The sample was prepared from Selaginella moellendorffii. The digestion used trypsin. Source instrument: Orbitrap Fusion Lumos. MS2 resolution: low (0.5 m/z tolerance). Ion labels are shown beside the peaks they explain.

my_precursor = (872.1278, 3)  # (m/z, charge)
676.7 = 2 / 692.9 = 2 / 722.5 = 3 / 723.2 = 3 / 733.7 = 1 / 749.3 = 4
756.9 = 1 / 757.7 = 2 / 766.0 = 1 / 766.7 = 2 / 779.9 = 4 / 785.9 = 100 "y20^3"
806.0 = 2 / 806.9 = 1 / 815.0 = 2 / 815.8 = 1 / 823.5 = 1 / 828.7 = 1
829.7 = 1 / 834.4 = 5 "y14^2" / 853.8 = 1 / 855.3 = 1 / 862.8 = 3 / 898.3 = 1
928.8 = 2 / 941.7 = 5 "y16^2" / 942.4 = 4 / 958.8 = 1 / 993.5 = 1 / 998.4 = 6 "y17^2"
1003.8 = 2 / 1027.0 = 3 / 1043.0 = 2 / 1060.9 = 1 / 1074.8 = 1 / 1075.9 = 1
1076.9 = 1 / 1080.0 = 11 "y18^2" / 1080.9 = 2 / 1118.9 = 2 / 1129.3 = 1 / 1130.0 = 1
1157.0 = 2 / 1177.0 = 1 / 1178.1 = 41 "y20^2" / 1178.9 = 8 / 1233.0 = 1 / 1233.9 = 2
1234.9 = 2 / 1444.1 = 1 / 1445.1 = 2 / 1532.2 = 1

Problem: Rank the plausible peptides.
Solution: FLPVYLSQGILQHDPFEVLDQR
Posterior probability: 0.99
Other contenders: none

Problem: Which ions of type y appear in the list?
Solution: y14, y16, y17, y18 and y20.

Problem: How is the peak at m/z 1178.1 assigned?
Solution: Assignment for m/z 1178.1: y20^2, i.e. the last 20 residues (PVYLSQGILQHDPFEVLDQR), charge 2+.